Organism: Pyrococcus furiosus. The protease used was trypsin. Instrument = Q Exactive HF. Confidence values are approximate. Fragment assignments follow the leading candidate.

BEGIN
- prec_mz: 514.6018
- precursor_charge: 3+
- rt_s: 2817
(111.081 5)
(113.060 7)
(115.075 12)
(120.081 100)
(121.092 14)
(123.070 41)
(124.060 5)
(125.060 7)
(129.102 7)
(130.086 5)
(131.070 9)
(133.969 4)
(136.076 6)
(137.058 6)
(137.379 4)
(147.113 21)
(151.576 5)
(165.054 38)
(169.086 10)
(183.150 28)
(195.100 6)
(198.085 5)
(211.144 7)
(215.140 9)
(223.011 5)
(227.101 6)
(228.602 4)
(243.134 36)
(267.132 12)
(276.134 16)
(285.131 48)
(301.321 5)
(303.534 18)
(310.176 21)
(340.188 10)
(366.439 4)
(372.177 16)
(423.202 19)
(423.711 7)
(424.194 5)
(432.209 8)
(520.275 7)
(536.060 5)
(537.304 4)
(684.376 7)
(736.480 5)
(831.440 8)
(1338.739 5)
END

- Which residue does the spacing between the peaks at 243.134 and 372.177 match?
  The match is glutamate (E): gap 129.043, residue mass 129.043.

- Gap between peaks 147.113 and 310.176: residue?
  Here the gap is 163.063, a match for tyrosine (Y) with its residue mass of 163.063.

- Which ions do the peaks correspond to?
  * 147.11 = y1
* 310.18 = y2
* 537.30 = y4
* 684.38 = y5
* 831.44 = y6
* 243.13 = b2
* 372.18 = b3
* 129.10 = y1-H2O
* 130.09 = y1-NH3
* 520.28 = y4-NH3
* 215.14 = a2
* 340.19 = internal-EPI
* 423.20 = internal-FFQ
* 120.08 = immonium F
* 136.08 = immonium Y

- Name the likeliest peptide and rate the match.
  IEEPIEFFQVYK (0.99)

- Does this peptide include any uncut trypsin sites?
  No site was missed.

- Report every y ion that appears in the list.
  y1, y2, y4, y5 and y6.